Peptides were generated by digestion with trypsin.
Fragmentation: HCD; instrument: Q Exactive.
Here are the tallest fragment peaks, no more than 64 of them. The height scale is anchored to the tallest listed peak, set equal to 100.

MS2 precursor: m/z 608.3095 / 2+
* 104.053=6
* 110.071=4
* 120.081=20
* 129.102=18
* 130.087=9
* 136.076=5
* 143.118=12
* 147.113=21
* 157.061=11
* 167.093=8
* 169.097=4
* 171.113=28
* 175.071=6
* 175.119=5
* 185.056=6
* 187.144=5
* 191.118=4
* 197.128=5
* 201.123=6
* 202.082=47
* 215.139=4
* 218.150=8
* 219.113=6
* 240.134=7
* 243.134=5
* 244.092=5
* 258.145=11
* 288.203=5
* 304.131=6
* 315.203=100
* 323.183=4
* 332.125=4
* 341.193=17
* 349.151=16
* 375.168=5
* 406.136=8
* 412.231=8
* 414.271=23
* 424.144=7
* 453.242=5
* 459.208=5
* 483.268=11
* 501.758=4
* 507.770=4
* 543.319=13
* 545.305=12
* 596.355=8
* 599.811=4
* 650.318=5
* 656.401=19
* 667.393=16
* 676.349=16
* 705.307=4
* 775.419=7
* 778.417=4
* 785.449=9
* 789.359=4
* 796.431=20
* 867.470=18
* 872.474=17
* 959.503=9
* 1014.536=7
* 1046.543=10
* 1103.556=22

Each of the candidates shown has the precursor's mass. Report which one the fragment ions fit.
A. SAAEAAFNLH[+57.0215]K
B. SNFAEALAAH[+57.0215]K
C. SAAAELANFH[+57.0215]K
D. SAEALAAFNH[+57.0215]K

The peptide is SNFAEALAAH[+57.0215]K (B). The b and y ions that match come to 2 for A, 12 for B, 2 for C and 2 for D.

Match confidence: good
Peak assignments: H immonium (110.071), F immonium (120.081), y1-H2O (129.102), y1-NH3 (130.087), y1 (147.113), b2-NH3 (185.056), b2 (202.082), y2-H2O (323.183), b3-NH3 (332.125), y2 (341.193), b3 (349.151), y3 (412.231), y4 (483.268), y9^2 (507.770), y5 (596.355), y6 (667.393), y7-H2O (778.417), y7 (796.431), y8 (867.470), y9 (1014.536)